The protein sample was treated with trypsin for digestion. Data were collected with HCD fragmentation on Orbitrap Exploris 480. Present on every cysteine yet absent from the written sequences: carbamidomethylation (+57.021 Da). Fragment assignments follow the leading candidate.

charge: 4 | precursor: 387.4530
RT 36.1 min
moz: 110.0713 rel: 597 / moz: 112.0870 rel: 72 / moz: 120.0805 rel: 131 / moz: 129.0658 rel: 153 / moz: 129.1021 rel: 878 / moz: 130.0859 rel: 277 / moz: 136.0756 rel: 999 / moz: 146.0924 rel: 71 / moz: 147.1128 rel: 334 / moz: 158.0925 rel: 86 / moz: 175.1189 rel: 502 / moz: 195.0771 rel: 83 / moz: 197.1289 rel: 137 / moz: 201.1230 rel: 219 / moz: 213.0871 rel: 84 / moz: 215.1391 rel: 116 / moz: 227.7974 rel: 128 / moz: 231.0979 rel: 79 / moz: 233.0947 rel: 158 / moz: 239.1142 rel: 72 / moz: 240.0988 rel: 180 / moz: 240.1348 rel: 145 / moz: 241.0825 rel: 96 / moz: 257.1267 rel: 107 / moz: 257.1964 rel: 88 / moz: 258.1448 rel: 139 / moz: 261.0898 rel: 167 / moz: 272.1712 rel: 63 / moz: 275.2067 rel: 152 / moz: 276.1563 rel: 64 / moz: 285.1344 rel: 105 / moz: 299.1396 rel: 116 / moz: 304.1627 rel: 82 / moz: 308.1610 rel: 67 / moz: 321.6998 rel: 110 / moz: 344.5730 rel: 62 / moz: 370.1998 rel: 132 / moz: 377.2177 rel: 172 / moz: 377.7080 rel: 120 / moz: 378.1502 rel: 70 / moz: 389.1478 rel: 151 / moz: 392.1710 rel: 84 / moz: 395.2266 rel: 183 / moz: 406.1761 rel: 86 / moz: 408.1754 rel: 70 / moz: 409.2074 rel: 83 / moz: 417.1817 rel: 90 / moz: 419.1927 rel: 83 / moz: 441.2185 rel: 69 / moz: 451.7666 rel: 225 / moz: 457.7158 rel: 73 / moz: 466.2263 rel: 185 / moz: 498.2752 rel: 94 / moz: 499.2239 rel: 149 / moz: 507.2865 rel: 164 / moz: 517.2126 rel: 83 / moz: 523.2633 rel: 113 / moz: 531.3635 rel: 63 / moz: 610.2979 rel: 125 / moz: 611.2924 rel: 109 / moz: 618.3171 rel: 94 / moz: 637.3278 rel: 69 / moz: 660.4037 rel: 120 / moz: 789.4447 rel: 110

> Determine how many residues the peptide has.
12 residues in total.

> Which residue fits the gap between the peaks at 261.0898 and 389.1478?
Gap of 128.0580 observed, consistent with residue mass 128.0586 for glutamine (Q).

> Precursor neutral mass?
It is 1545.783 Da, since (m/z − 1.00728) × 4 gives that value.

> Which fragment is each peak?
147.1128: y1+ +K
275.2067: y2+ +K
531.3635: y4+ +QK
660.4037: y5+ +E
789.4447: y6+ +E
395.2266: y6++
451.7666: y7++ +L
261.0898: b2+ +ME
389.1478: b3+ +Q
517.2126: b4+ +Q
129.1021: y1-H2O+
130.0859: y1-NH3+
257.1964: y2-H2O+
321.6998: y5-H2O++
507.2865: y8-NH3++
233.0947: a2+

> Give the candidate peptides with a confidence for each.
MEQQQLEEQKKK
Confidence: 0.99